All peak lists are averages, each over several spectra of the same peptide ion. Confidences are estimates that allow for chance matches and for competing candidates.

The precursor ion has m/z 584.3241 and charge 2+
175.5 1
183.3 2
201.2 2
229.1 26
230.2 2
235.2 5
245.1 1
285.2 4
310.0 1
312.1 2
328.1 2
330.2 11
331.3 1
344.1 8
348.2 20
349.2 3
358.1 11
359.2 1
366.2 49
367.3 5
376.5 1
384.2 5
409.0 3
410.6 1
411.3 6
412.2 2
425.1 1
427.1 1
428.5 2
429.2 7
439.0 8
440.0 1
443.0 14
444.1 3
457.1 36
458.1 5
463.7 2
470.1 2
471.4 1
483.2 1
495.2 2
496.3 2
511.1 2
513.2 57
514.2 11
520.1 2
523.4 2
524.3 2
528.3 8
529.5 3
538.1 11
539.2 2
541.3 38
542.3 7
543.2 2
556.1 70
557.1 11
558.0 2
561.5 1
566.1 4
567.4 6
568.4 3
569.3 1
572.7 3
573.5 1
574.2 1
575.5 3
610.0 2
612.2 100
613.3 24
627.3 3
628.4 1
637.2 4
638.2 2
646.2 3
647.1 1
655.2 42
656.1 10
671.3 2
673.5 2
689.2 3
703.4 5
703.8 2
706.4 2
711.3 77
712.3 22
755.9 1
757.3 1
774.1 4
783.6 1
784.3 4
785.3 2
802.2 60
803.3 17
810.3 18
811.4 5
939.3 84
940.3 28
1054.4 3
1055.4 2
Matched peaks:
229.1: y2 or b2
330.2: a3
348.2: y3-H2O
358.1: b3
359.2: b3 isotope
366.2: y3
367.3: y3 isotope
429.2: a4
439.0: b4-H2O
440.0: b4-H2O isotope
457.1: b4
458.1: b4 isotope
495.2: y4-H2O
513.2: y4
514.2: y4 isotope
538.1: b5-H2O
539.2: b5-H2O isotope
556.1: b5
557.1: b5 isotope
612.2: y5
613.3: y5 isotope
637.2: b6-H2O
638.2: b6-H2O isotope
655.2: b6
656.1: b6 isotope
711.3: y6
712.3: y6 isotope
784.3: b7-H2O
785.3: b7-H2O isotope
802.2: b7
803.3: b7 isotope
810.3: y7
811.4: y7 isotope
939.3: y8
940.3: y8 isotope
1054.4: y9
1055.4: y9 isotope
Interpretation: IDEVVVFHPL - very strong, 99%
Modifications: none
Chemical formula: C56H86N12O15
Theoretical neutral mass: 1166.6336 Da
Taxon: Escherichia coli

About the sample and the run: Taxonomy: Escherichia coli. MS2 fragmentation method: CID. Fragment m/z values are accurate only to about 0.5.